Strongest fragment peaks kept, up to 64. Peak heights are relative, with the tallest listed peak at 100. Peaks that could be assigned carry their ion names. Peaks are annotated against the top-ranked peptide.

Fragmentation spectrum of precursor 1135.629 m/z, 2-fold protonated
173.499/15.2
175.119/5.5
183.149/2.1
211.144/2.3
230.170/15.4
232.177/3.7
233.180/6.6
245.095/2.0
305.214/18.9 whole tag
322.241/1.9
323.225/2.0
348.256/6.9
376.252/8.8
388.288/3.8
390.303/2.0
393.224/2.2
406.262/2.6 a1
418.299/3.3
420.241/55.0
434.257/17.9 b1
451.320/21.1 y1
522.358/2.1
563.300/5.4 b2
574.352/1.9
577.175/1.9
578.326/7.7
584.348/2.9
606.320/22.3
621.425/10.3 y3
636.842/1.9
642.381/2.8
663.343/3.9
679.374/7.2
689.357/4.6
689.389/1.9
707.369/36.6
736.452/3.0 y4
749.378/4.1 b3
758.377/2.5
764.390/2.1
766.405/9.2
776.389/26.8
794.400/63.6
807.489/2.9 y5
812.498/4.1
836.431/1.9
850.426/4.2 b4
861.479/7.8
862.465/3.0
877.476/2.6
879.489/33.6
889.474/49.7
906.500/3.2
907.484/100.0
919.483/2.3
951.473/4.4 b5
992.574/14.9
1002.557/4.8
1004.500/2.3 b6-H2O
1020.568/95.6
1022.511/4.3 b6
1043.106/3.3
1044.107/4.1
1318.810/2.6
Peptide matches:
  [TMTpro]-EEWTTAIQTVADGLK[TMTpro] (prob. 90%)
Intensity explained: 13%; Cleavages seen: 10 of 14; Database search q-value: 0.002; Organism: Rattus norvegicus; Order taken from the database: I7-V10, G13-L14

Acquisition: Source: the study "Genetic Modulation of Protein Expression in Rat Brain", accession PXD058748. The material is from Rattus norvegicus. Conditions of this sample: material: whole brain. The proteins were cleaved with trypsin. Acquisition: HCD on Orbitrap Fusion.